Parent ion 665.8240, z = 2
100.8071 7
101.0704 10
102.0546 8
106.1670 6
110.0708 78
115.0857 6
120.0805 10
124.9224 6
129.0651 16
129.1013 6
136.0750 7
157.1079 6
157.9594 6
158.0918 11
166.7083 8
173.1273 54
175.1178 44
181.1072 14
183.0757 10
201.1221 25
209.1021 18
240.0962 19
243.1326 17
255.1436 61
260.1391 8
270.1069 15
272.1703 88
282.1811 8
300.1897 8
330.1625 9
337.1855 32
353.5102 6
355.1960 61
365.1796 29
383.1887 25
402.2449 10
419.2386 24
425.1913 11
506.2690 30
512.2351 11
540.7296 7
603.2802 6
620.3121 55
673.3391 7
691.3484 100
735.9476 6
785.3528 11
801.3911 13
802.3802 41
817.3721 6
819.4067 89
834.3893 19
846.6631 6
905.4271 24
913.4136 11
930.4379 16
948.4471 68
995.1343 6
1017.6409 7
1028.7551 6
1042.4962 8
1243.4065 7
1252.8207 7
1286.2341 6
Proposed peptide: (pyro)-QASLEQANSFPR (99%)
Explained intensity: 69%
Protein match: Myc target protein 1 (MYCT1, Q8N699)
Protein's organism: Homo sapiens
Order not fixed by the main ion series: Q1-A2
Matched peaks:
175.1178  y1
272.1703  y2
419.2386  y3
506.2690  y4
620.3121  y5
691.3484  y6
819.4067  y7
948.4471  y8
183.0757  b2
270.1069  b3
383.1887  b4
512.2351  b5
157.1079  y1-H2O
158.0918  y1-NH3
255.1436  y2-NH3
603.2802  y5-NH3
673.3391  y6-H2O
801.3911  y7-H2O
802.3802  y7-NH3
930.4379  y8-H2O
365.1796  b4-H2O
355.1960  a4
173.1273  int(SL-CO)
201.1221  int(SL)
243.1326  int(LE)
330.1625  int(SLE)
101.0704  Imm-Q
102.0546  Imm-E
120.0805  Imm-F

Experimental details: Organism of origin: Homo sapiens. Experimental condition: clinical group: histologically normal; time: adult; material: platelets; extract: basic reversed-phase peptide fractionation; method: basic reversed-phase fractionation, LTQ Orbitrap Velos; fraction: 17. Cleaved with trypsin. The spectra were recorded with HCD fragmentation.